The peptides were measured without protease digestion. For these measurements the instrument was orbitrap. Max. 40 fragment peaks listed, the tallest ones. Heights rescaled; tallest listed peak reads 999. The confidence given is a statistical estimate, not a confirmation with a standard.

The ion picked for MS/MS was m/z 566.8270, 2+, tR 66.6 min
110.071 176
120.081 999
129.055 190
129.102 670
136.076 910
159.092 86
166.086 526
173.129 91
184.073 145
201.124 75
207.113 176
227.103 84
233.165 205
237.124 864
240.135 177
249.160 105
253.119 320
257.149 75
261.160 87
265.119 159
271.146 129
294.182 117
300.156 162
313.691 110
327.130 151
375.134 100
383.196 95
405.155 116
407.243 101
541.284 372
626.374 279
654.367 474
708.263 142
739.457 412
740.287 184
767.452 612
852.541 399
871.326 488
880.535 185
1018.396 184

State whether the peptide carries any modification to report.
No modifications to list.

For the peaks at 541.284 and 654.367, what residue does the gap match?
The separation is 113.083, consistent with leucine or isoleucine (L/I) at residue mass 113.084.

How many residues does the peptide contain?
9 residues long.

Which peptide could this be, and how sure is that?
1. QRQQILLSF | high, 99%

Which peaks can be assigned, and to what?
120.081	imm F
767.452	b6
166.086	y1
654.367	b5
739.457	a6
852.541	a7
541.284	b4
253.119	y2
626.374	a5
880.535	b7
271.146	b4++

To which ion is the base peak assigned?
What appears at m/z 120.081 is imm F, namely the immonium ion of phenylalanine.

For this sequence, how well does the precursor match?
Calculation gives m/z 566.8273, hence an error of -0.5 ppm.